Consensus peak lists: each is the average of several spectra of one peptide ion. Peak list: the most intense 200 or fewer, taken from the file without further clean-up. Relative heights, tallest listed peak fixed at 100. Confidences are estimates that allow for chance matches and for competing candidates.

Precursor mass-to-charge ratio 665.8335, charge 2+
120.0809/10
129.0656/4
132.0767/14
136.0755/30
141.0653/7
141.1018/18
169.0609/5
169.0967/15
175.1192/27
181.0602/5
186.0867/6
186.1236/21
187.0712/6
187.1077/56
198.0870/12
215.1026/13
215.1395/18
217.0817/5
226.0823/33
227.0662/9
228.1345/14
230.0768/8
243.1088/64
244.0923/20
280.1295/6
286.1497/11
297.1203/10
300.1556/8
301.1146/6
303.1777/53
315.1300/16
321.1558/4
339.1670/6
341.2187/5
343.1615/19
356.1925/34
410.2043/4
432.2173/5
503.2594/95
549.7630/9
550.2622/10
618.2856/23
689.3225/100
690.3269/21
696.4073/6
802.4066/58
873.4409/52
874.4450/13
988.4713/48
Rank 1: NLETAIADAEQR
Reliability: 99%
Modifications: none | Elemental formula: C54H91N17O22 | Calculated monoisotopic mass: 1329.6525 Da | Matched intensity: 47% | Cleavages seen: 9 of 11
Interpreted peaks: 175.1192: y1, 187.0712: int. AD, 228.1345: b2, 286.1497: y2-17, 300.1556: int. IAD, 303.1777: y2, 339.1670: b3-18, 432.2173: y3, 503.2594: y4, 618.2856: y5, 689.3225: y6, 690.3269: y6 isotope, 802.4066: y7, 873.4409: y8, 874.4450: y8 isotope

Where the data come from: The biological material was derived from Homo sapiens. Fragmentation technique: HCD.